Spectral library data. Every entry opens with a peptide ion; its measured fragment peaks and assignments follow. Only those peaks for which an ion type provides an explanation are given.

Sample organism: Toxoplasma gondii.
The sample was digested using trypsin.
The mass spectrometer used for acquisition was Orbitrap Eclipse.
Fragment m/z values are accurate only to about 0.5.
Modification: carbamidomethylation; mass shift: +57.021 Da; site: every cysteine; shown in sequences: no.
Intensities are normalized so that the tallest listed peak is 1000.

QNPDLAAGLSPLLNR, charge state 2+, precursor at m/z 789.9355
(175.1 | 170) (y1)
(225.1 | 232) (b2-H2O)
(243.1 | 259) (b2)
(438.2 | 302) (b4-NH3)
(551.3 | 235) (b5-NH3)
(612.4 | 376) (y5)
(622.3 | 311) (b6-NH3)
(669.2 | 198) (y13++)
(692.4 | 168) (b7-H2O)
(699.5 | 501) (y6)
(700.5 | 160) (y6 isotope)
(749.5 | 329) (b8-H2O)
(780.8 | 437) (precursor-H2O++)
(812.5 | 189) (y7)
(869.6 | 900) (y8)
(870.6 | 271) (y8 isotope)
(940.6 | 711) (y9)
(941.6 | 324) (y9 isotope)
(1011.7 | 1000) (y10)
(1012.8 | 368) (y10 isotope)
(1124.8 | 272) (y11)
(1125.7 | 194) (y11 isotope)
(1336.9 | 624) (y13)
(1337.9 | 427) (y13 isotope)
Certainty: 0.99

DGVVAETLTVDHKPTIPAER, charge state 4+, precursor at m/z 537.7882
(173.1 | 643) (b2)
(175.1 | 233) (y1)
(244.2 | 236) (a3)
(272.1 | 450) (b3)
(472.2 | 604) (y4)
(493.3 | 231) (b10++ or y13+++)
(632.1 | 463) (y11++)
(644.3 | 253) (a7)
(682.5 | 674) (y12++)
(739.2 | 358) (y13++)
(783.5 | 1000) (y7)
(784.4 | 511) (y7 isotope)
(789.7 | 721) (y14++)
(854.3 | 824) (y15++)
(889.9 | 630) (y16++)
Certainty: 0.99

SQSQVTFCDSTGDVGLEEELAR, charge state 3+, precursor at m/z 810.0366
(120.1 | 44) (Imm-F)
(175.1 | 98) (y1)
(216.1 | 273) (b2)
(246.2 | 143) (y2)
(303.1 | 41) (b3)
(359.3 | 80) (y3)
(413.2 | 84) (b4-H2O)
(431.2 | 81) (b4)
(488.3 | 85) (y4)
(512.3 | 58) (b5-H2O)
(513.3 | 65) (b5-NH3)
(530.3 | 187) (b5)
(531.2 | 55) (b5 isotope)
(613.4 | 59) (b6-H2O)
(614.3 | 68) (b6-NH3)
(617.4 | 258) (y5)
(618.4 | 106) (y5 isotope)
(631.4 | 93) (b6)
(632.4 | 45) (b6 isotope)
(636.2 | 95) (y12-H2O++ or y12-NH3++)
(728.5 | 50) (y6-H2O)
(746.4 | 420) (y6)
(747.4 | 169) (y6 isotope)
(760.5 | 66) (b7-H2O)
(778.4 | 61) (b7)
(859.5 | 167) (y7)
(860.5 | 86) (y7 isotope)
(898.5 | 44) (y8-H2O)
(916.6 | 1000) (y8)
(917.6 | 465) (y8 isotope)
(1015.7 | 153) (y9)
(1016.6 | 118) (y9 isotope)
(1130.6 | 90) (y10)
(1131.7 | 53) (y10 isotope)
(1187.7 | 204) (y11)
(1188.7 | 168) (y11 isotope)
(1288.8 | 73) (y12)
(1413.7 | 60) (b13)
(1414.7 | 46) (b13 isotope)
(1490.8 | 39) (y14)
Certainty: 0.99

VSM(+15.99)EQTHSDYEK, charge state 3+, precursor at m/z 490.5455
(110.0 | 198) (Imm-H)
(136.1 | 309) (Imm-Y)
(147.2 | 560) (y1)
(187.2 | 306) (b2)
(276.2 | 166) (y2)
(439.4 | 487) (y3)
(457.9 | 471) (y11+++)
(458.9 | 548) (b8++)
(463.2 | 159) (b4)
(559.9 | 469) (y9-H2O++)
(569.0 | 329) (y9++)
(641.4 | 487) (y5)
(686.2 | 1000) (y11++)
(778.5 | 341) (y6)
(879.5 | 325) (y7)
(880.5 | 176) (y7 isotope)
(990.5 | 240) (y8-NH3)
(1136.6 | 202) (y9)
(1137.6 | 167) (y9 isotope)
Certainty: 0.99